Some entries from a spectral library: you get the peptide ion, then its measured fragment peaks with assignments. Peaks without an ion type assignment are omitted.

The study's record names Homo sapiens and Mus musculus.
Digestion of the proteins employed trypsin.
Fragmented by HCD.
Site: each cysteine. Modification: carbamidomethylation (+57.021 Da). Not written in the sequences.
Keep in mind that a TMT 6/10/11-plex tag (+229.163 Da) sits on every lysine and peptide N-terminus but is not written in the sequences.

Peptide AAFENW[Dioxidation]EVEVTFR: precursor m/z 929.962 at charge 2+
```text
(120.080,8) imm F
(158.092,6) y(1)-NH3
(175.118,46) y(1)
(221.129,10) internal TF-CO
(229.117,5) internal EV
(230.169,100) whole tag
(249.122,5) internal TF
(273.211,38) a(1)
(277.117,5) internal FE
(301.206,52) b(1)
(305.159,16) y(2)-NH3
(322.186,11) y(2)
(344.252,11) a(2)
(372.244,42) b(2)
(406.204,6) y(3)-NH3
(423.234,15) y(3)
(462.158,10) internal ENW[Dioxidation]
(491.315,14) a(3)
(519.312,22) b(3)
(522.301,33) y(4)
(648.354,29) b(4)
(651.341,8) y(5)
(750.415,16) y(6)
(762.395,16) b(5)
(879.453,6) y(7)
(920.949,5) precursor-H2O 2+
(921.449,13) precursor-NH3 2+
(980.462,14) b(6)
(1080.494,37) y(8)-NH3
(1097.517,6) y(8)
(1109.504,41) b(7)
(1180.585,5) a(8)
(1194.553,6) y(9)-NH3
(1208.573,12) b(8)
(1211.556,16) y(9)
(1337.610,18) b(9)
(1340.600,12) y(10)
(1487.663,15) y(11)
(1558.726,16) y(12)
```
Estimated probability: 0.90

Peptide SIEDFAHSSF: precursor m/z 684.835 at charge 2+
```text
(110.071,88) imm H
(120.080,14) imm F
(166.086,4) y(1)
(175.071,3) internal SS
(181.108,3) internal AH-CO
(207.087,6) internal HS-H2O
(209.103,7) internal AH
(225.097,17) internal HS
(230.169,16) whole tag
(235.107,2) y(2)-H2O
(253.118,3) y(2)
(294.119,2) internal HSS-H2O
(312.130,2) internal HSS
(317.202,9) b(1)
(356.172,2) internal FAH
(402.291,2) a(2)
(430.283,7) b(2)
(459.197,9) y(4)-H2O
(477.208,10) y(4)
(515.263,12) b(7) 2+
(549.775,8) b(8)-H2O 2+
(558.778,8) b(8) 2+
(559.326,9) b(3)
(593.294,4) b(9)-H2O 2+
(674.355,85) b(4)
(675.827,6) precursor-H2O 2+
(793.426,10) a(5)
(821.422,68) b(5)
(864.463,16) a(6)
(892.459,100) b(6)
```
Estimated probability: 0.99

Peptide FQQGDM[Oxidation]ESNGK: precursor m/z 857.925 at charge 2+
```text
(230.170,58) whole tag
(349.243,16) a(1)
(376.277,8) y(1)
(377.237,20) b(1)
(433.296,13) y(2)
(477.303,6) a(2)
(505.295,17) b(2)
(547.338,6) y(3)
(605.354,6) a(3)
(633.355,11) b(3)
(634.369,16) y(4)
(777.405,8) a(5)
(805.401,21) b(5)
(825.926,100) precursor-CH4SO 2+
(846.450,16) y(6)-CH4SO
(888.431,5) b(6)-CH4SO
```
Estimated probability: 0.99

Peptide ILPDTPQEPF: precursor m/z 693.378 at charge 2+
```text
(120.081,4) imm F
(166.086,12) y(1)
(181.097,4) internal TP-H2O
(198.123,4) internal PQ-CO
(199.108,2) internal TP
(213.087,2) internal PD
(226.118,27) internal PQ
(230.170,12) whole tag
(258.108,5) internal QE
(263.139,100) y(2)
(296.124,2) internal PDT-H2O
(314.133,2) internal PDT
(315.259,9) a(1)
(327.167,4) internal TPQ
(343.254,31) b(1)
(355.161,19) internal PQE
(374.169,1) y(3)-H2O
(427.219,1) internal LPDT
(428.343,5) a(2)
(456.338,58) b(2)
(539.247,2) internal PDTPQ
(668.418,51) b(4)
(741.472,8) a(5)
(751.455,7) b(5)-H2O
(769.465,45) b(5)
(848.503,2) b(6)-H2O
(966.581,5) a(7)
(994.576,11) b(7)
(1095.620,9) a(8)
(1105.601,2) b(8)-H2O
(1123.616,17) b(8)
```
Estimated probability: 0.99

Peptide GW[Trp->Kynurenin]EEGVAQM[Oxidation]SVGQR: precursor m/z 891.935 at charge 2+
```text
(175.118,31) y(1)
(230.169,100) whole tag
(286.151,18) y(2)-NH3
(287.191,14) b(1)
(303.179,9) y(2)
(459.263,19) y(4)
(477.267,20) b(2)
(606.313,21) b(3)
(629.338,11) y(6)-CH4SO
(735.345,19) b(4)
(792.372,24) b(5)
(793.379,24) b(5) isotope
(859.935,14) precursor-CH4SO 2+
(962.476,27) b(7)
(984.524,16) y(10)-CH4SO
(1090.555,14) b(8)
```
Estimated probability: 0.90